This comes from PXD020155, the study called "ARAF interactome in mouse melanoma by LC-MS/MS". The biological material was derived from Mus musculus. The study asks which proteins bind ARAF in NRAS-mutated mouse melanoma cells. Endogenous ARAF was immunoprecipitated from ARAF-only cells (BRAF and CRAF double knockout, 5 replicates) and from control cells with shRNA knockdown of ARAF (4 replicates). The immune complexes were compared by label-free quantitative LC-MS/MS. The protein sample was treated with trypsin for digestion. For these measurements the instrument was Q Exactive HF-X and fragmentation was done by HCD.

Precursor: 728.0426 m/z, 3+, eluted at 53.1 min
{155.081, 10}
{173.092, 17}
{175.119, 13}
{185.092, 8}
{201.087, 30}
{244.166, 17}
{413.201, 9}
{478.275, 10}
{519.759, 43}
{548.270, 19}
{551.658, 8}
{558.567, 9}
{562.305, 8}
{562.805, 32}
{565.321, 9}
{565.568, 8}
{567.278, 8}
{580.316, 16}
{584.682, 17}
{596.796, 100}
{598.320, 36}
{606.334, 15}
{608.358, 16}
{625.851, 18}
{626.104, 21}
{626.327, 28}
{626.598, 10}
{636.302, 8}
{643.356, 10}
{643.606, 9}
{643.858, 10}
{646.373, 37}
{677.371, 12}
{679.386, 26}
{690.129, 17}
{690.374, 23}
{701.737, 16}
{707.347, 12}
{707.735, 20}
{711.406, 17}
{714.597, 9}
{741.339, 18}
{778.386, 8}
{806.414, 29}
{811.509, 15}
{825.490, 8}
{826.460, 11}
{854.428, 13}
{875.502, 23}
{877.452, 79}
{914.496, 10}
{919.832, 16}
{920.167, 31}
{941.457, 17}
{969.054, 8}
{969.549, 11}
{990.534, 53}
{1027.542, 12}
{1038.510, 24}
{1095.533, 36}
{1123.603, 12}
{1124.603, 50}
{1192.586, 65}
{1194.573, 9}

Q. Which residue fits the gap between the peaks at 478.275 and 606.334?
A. The interval measures 128.059 and matches glutamine (Q), residue mass 128.059.

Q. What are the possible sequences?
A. AVAVHQAEALPGPSLDQWHR [firm]

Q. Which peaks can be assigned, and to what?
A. int(PG) (155.081), int(AE-CO) (173.092), y1 (175.119), int(PS) (185.092), int(AE) (201.087), int(PSLD) (413.201), b5 (478.275), y8++ (519.759), y9++ (548.270), int(PGPSLD) (567.278), y10++ (596.796), b6 (606.334), b7 (677.371), y5 (741.339), b8 (806.414), y6 (854.428), b9 (877.452), y7 (941.457), b10 (990.534), y8 (1038.510), y9 (1095.533), y10 (1192.586)

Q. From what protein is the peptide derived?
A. ADP-ribosylation factor-like protein 6-interacting protein 4 (Arl6ip4, Q9JM93), residues 120 to 139.